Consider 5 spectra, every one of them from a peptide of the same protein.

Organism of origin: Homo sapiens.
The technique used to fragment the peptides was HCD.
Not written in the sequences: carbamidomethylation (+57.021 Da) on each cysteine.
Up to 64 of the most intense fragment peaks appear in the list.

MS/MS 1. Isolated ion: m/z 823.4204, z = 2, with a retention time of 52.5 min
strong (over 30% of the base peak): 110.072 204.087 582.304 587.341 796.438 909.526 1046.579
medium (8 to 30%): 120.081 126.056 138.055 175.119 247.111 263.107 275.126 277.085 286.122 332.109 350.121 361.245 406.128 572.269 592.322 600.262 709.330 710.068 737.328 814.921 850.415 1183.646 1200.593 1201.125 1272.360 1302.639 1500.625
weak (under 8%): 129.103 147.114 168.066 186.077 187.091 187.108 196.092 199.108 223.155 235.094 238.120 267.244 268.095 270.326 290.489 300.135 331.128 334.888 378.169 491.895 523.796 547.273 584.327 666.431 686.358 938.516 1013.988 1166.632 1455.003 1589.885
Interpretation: MMSLHHLTIPYFR 99%
Fragment assignments:
110.072,immonium H
120.081,immonium F
175.119,y1
235.094,a2
275.126,internal HH
332.109,b3-H2O
350.121,b3
523.796,y8(2+)
572.269,a5
582.304,y4
592.322,y9(2+)
600.262,b5
709.330,a6
737.328,b6
796.438,y6
814.921,prec-NH3(2+)
850.415,b7
909.526,y7
1046.579,y8
1166.632,y9-NH3
1183.646,y9

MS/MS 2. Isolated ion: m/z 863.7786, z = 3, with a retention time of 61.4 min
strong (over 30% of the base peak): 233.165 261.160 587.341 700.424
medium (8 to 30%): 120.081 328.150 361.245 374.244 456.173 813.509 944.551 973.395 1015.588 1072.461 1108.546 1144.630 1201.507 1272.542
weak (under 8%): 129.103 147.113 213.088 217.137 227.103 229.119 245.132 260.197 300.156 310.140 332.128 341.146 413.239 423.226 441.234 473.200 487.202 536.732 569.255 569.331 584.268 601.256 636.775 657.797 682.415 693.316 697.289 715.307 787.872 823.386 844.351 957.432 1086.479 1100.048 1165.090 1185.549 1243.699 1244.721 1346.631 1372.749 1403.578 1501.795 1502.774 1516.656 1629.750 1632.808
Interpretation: FILPDQDKMEEVEAMLLPETLK 99%
Fragment assignments:
120.081,immonium F
129.103,y1-H2O
147.113,y1
213.088,internal PD
217.137,internal ML-CO
227.103,internal PE
229.119,internal EV
233.165,a2
245.132,internal ML
260.197,y2
261.160,b2
300.156,internal VEA
310.140,internal PET-H2O
328.150,internal PET
332.128,internal EAM
341.146,internal PDQ
361.245,y3
374.244,b3
441.234,internal LPET
456.173,internal PDQD
487.202,internal EEVE
569.331,y5-H2O
584.268,internal PDQDK
587.341,y5
682.415,y6-H2O
700.424,y6
715.307,internal PDQDKM
787.872,b13(2+)
813.509,y7
823.386,b14(2+)
944.551,y8
1015.588,y9
1108.546,y19(2+)
1144.630,y10
1165.090,y20(2+)
1243.699,y11
1346.631,b11
1372.749,y12
1501.795,y13

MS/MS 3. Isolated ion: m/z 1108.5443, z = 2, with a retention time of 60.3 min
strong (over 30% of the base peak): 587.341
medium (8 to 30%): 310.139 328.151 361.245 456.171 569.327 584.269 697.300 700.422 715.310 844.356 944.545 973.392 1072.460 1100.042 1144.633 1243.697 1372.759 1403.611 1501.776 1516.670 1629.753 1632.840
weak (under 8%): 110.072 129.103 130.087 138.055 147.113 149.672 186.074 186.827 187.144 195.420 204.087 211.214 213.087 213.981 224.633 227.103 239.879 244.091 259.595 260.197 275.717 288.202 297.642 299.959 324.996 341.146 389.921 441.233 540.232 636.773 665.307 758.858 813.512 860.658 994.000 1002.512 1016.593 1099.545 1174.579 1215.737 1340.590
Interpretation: PDQDKMEEVEAMLLPETLK 99%
Fragment assignments:
129.103,y1-H2O
130.087,y1-NH3
147.113,y1
213.087,b2
227.103,internal PE
244.091,internal DQ
260.197,y2
310.139,internal PET-H2O
328.151,internal PET
341.146,b3
361.245,y3
441.233,internal LPET
456.171,b4
569.327,y5-H2O
584.269,b5
587.341,y5
636.773,b11(2+)
697.300,b6-H2O
700.422,y6
715.310,b6
813.512,y7
844.356,b7
944.545,y8
973.392,b8
994.000,y17-NH3(2+)
1002.512,y17(2+)
1072.460,b9
1099.545,prec-H2O(2+)
1100.042,prec-NH3(2+)
1144.633,y10
1243.697,y11
1372.759,y12
1501.776,y13
1516.670,b13
1629.753,b14
1632.840,y14

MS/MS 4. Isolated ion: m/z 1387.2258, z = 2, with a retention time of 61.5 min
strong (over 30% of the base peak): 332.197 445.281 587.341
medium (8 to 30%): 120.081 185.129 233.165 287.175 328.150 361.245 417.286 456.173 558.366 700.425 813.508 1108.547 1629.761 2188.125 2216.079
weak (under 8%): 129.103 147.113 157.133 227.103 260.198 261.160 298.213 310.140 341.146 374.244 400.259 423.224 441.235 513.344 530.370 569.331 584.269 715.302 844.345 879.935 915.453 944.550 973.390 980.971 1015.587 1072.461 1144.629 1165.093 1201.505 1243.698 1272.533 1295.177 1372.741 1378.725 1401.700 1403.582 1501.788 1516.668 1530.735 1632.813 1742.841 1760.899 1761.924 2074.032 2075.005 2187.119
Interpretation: ALFILPDQDKMEEVEAMLLPETLK 99%
Fragment assignments:
120.081,immonium F
129.103,y1-H2O
147.113,y1
157.133,a2
185.129,b2
227.103,internal PE
233.165,internal LF-CO
260.198,y2
261.160,internal LF
310.140,internal PET-H2O
328.150,internal PET
332.197,b3
341.146,internal PDQ
361.245,y3
374.244,internal LFI
417.286,a4
441.235,internal LPET
445.281,b4
456.173,internal PDQD
530.370,a5
558.366,b5
569.331,y5-H2O
584.269,internal PDQDK
587.341,y5
700.425,y6
813.508,y7
879.935,b15(2+)
915.453,b16(2+)
944.550,y8
980.971,b17(2+)
1015.587,y9
1108.547,y19(2+)
1144.629,y10
1165.093,y20(2+)
1243.698,y11
1372.741,y12
1401.700,b12
1501.788,y13
1632.813,y14
2074.032,b18
2187.119,b19
2188.125,b19 13C
2216.079,y19

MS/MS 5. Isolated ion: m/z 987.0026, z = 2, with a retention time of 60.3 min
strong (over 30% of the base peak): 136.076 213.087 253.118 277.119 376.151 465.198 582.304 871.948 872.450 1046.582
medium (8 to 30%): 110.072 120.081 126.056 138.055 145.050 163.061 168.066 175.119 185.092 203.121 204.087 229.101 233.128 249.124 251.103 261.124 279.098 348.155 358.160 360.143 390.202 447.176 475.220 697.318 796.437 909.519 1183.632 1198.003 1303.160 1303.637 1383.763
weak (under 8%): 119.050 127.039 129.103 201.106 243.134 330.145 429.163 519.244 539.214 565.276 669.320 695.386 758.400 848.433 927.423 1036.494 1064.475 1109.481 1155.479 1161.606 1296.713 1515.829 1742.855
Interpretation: MVPMMSLHHLTIPYFR 99%
Fragment assignments:
110.072,immonium H
120.081,immonium F
136.076,immonium Y
175.119,y1
203.121,a2
360.143,internal PMM
447.176,internal PMMS
565.276,y4-NH3
582.304,y4
695.386,y5
697.318,internal PMMSLH
796.437,y6
871.948,y14(2+)
872.450,y14(2+) 13C
909.519,y7
927.423,b8
1036.494,a9
1046.582,y8
1064.475,b9
1183.632,y9
1296.713,y10
1383.763,y11
1742.855,y14

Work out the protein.
Alpha-1-antichymotrypsin (SERPINA3, P01011).

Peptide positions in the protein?
MVPMMSLHHLTIPYFR (240-255), MMSLHHLTIPYFR (243-255), ALFILPDQDKMEEVEAMLLPETLK (274-297), FILPDQDKMEEVEAMLLPETLK (276-297), PDQDKMEEVEAMLLPETLK (279-297).

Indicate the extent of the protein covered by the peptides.
40 of 423 residues; coverage 9%.